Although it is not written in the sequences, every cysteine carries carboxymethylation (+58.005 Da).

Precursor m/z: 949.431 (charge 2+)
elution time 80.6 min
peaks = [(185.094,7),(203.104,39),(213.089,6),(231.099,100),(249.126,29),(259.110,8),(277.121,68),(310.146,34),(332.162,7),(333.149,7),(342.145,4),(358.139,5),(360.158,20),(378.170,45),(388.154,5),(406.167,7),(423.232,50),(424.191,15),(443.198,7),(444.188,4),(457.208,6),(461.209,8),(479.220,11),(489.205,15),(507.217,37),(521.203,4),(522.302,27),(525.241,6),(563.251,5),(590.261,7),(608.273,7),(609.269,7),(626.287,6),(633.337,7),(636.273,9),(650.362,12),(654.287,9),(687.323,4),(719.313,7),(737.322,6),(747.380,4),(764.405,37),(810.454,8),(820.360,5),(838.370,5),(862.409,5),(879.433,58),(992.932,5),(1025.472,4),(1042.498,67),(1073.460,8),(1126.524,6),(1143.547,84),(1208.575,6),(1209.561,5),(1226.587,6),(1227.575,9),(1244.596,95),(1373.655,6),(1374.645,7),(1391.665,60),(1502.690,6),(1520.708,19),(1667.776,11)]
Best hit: TEFEFTTYDNQVLM[Dioxidation]K (0.90)
Formula: C84H124N18O30S; Monoisotopic mass: 1896.8451 Da; Intensity explained: 90%; Backbone bonds with an ion: 12 of 14; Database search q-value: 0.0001; Order not shown by the fragments: T1-E2, M14-K15
Peak identities: 203.104 a2, 213.089 b2-H2O, 231.099 b2, 249.126 internal FT, 259.110 internal EF-H2O, 277.121 internal EF, 310.146 y2, 358.139 internal DNQ, 360.158 b3-H2O, 378.170 b3, 388.154 internal EFE-H2O, 406.167 internal EFE, 423.232 y3, 424.191 internal FEF, 457.208 internal DNQV, 479.220 a4, 489.205 b4-H2O, 507.217 b4, 521.203 internal YDNQ, 522.302 y4, 525.241 internal FEFT, 626.287 a5, 633.337 y5-NH3, 636.273 b5-H2O, 650.362 y5, 654.287 b5, 737.322 b6-H2O, 747.380 y6-NH3, 764.405 y6, 838.370 b7-H2O, 862.409 y7-NH3, 879.433 y7, 1025.472 y8-NH3, 1042.498 y8, 1126.524 y9-NH3, 1143.547 y9, 1226.587 y10-H2O, 1227.575 y10-NH3, 1244.596 y10, 1373.655 y11-H2O, 1374.645 y11-NH3, 1391.665 y11, 1502.690 y12-H2O, 1520.708 y12, 1667.776 y13

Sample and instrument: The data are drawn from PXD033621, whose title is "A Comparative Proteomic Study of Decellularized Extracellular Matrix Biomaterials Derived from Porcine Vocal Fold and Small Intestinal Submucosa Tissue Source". Taxonomy: Sus scrofa. Protease used: trypsin. The mass spectrometer used for acquisition was Orbitrap Fusion.